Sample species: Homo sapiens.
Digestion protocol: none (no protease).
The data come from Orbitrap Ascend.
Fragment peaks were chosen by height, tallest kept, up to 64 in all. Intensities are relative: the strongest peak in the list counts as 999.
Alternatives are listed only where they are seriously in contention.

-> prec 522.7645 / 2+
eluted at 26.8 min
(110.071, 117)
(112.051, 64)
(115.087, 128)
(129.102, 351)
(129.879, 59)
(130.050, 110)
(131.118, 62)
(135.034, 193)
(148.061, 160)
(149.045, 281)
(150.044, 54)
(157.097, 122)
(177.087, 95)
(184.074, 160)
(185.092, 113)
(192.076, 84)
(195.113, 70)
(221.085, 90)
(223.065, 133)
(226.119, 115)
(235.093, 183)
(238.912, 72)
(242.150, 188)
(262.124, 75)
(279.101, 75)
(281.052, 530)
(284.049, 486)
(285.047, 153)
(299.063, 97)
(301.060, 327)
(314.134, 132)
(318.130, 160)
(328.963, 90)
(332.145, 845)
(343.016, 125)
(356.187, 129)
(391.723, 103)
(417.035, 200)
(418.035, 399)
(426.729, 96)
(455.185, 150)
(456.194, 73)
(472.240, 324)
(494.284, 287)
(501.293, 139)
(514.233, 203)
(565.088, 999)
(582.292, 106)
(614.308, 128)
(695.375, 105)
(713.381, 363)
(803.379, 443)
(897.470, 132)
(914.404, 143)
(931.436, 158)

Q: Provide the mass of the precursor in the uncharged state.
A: Using (m/z − 1.00728) × 2, the mass is 1043.514 Da.

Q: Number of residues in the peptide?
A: 9 residues long.

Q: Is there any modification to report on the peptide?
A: No.

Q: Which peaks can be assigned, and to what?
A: 130.05 y1-H2O+ | 148.06 y1+ | 235.09 y2+ | 242.15 b2+ | 314.13 y3-H2O+ | 332.15 y3+ | 472.24 int. KEDV | 614.31 b5+ | 695.38 b6-H2O+ | 713.38 b6+ | 803.38 y7+ | 897.47 b8+ | 914.40 y8-NH3+ | 931.44 y8+

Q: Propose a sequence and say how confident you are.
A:
- IQKEDVPSE (almost certain, 99%)

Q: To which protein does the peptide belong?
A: Alpha-S1-casein (CSN1S1, P02662, Bos taurus), residues 96 to 104.

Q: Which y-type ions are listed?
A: y1, y2, y3, y7 and y8.